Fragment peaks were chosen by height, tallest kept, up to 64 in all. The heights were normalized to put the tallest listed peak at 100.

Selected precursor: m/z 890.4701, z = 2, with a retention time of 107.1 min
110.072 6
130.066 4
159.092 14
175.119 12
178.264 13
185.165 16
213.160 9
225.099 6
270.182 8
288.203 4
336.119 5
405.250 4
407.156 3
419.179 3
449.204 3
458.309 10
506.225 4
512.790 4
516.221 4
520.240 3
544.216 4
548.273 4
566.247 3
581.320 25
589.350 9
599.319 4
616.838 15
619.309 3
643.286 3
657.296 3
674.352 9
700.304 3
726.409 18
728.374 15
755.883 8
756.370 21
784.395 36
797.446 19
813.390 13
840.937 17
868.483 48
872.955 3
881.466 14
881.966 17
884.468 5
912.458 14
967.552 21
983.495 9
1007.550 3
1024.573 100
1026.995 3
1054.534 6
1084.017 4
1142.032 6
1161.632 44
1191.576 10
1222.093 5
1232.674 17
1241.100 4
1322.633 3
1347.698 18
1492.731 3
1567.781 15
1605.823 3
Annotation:
175.119  y1
288.203  y2
458.309  y4
589.350  y5
726.409  y6
797.446  y7
868.483  y8
967.552  y9
1024.573  y10
512.790  y10++
1161.632  y11
581.320  y11++
1232.674  y12
616.838  y12++
1347.698  y13
674.352  y13++
755.883  y14++
1567.781  y15
784.395  y15++
840.937  y16++
213.160  b2
270.182  b3
548.273  b5
619.309  b6
756.370  b7
813.390  b8
912.458  b9
983.495  b10
1054.534  b11
1322.633  b13
1492.731  b15
1605.823  b16
1007.550  y10-NH3
185.165  a2
728.374  a7
884.468  a9
881.466  precursor-H2O++
881.966  precursor-NH3++
336.119  internal-GYD
407.156  internal-GYDA
449.204  internal-IGYD
110.072  Imm-H
ID: VIGYDAHGVAAHMGLLR [99%]
Monoisotopic mass: 1778.9250 Da | Mass error: +0.4 ppm | Share of listed intensity explained: 85% | Backbone bonds with an ion: 15 of 16 | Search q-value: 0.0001 | Source protein: Nodulation protein A (nodA, P24154) | Protein positions: 57-73

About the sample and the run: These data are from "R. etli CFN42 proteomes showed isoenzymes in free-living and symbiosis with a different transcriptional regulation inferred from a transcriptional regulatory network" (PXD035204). The sample under study is from Rhizobium etli CFN 42. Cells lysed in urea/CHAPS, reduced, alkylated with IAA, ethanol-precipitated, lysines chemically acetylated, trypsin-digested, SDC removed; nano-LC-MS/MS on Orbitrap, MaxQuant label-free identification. Sample details: strain: CFN42; material: free-living cells; setting: free-living culture; time: 6 h growth; medium: minimal medium with ammonium chloride and succinate. The digesting enzyme was trypsin. Recorded with HCD fragmentation (instrument: LTQ).